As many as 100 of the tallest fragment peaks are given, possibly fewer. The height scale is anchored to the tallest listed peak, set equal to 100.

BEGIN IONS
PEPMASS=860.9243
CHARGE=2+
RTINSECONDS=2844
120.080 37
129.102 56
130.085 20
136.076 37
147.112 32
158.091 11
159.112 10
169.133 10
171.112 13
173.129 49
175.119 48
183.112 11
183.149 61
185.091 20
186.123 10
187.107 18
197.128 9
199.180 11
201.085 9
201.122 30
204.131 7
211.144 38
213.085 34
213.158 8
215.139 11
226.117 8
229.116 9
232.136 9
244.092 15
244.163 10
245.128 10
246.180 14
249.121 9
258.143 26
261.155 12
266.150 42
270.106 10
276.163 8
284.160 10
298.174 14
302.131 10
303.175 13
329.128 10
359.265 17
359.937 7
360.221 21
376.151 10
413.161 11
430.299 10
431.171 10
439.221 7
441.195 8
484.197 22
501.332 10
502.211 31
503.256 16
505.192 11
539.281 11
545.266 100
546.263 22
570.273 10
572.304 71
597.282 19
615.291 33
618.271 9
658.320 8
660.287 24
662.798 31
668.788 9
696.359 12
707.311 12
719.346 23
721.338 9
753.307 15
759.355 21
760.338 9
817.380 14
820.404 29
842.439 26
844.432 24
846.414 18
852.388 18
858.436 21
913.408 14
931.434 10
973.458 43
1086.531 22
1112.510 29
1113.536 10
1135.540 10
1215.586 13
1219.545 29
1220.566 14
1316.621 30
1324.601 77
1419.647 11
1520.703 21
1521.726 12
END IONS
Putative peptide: TVGFTEIDVVDPESGR
Conf.: firm, 99%
Elemental formula: C74H117N19O28 | Calculated mass: 1719.8315 Da | Mass error: +1.5 ppm | Matched intensity: 27% | Bonds covered: 12 of 15 | Neutral mass: 1719.834 Da | Residues the ladder does not order: T1-V2, P12-S14
Ions assigned: imm(F) at 120.08, y1-NH3 at 158.09, a2 at 173.13, y1 at 175.12, b2-H2O at 183.11, b2 at 201.12, y2 at 232.14, b3 at 258.14, VDPE internal at 441.20, y5 at 545.27, y6 at 660.29, y7 at 759.36, p-NH3++ at 852.39, y8 at 858.44, y9 at 973.46, y10 at 1086.53, y11 at 1215.59, y12 at 1316.62, y14 at 1520.70
Apparently also in the isolation window: VSPLPDYETFPDVGGK (2+), giving y1 at 147.11, b2 at 187.11, y2 at 204.13, y3 at 261.16, b3 at 284.16, y4 at 360.22, y10 at 1112.51, y12 at 1324.60

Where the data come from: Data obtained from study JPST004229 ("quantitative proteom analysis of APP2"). Sample species: Arabidopsis thaliana. Digestion protease: trypsin. Spectra were acquired by HCD fragmentation; the instrument was Orbitrap Exploris 480.